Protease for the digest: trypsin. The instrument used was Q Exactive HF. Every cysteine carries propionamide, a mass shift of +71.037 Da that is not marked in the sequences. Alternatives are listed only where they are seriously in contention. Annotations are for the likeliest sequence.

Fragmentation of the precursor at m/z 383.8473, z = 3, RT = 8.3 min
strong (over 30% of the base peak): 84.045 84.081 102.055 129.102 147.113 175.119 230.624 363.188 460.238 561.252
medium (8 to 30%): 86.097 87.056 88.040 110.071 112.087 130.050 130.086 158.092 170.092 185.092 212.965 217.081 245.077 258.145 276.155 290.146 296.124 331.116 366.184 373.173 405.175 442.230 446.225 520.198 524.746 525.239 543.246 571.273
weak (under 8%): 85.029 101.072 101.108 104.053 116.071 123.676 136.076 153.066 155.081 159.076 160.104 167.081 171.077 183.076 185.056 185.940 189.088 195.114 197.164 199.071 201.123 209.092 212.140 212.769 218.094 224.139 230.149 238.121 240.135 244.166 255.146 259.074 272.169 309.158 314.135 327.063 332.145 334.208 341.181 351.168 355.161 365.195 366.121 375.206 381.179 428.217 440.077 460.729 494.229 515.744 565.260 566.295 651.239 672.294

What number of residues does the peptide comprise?
10 residues long.

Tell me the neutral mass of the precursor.
A neutral mass of 1148.520 Da follows from (m/z − 1.00728) × 3.

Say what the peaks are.
y1 at 147.113 | y2 at 276.155 | y3 at 363.188 | y4 at 460.238 | y4²⁺ at 230.624 | b2 at 230.149 | b4 at 446.225 | b5 at 561.252 | y1-H2O at 129.102 | y1-NH3 at 130.086 | y2-H2O at 258.145 | y4-H2O at 442.230 | y5-H2O at 571.273 | b2-H2O at 212.140 | b4-H2O at 428.217 | b5-H2O at 543.246 | a1 at 101.108 | int. EPS-H2O at 296.124 | int. EPS at 314.135 | E-H2O immonium at 84.045 | K-NH3 immonium at 84.081 | D immonium at 88.040 | E immonium at 102.055

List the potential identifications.
KTSEDEPSEK (confidence 0.99)

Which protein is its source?
Fructose-1,6-bisphosphatase isozyme 2 (FBP2, Q2KJJ9), residues 142 to 151.

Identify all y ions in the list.
y1, y2, y3 and y4.

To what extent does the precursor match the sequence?
A theoretical m/z of 383.8472 puts the error at +0.3 ppm.

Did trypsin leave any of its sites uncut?
Missed after K1; count 1.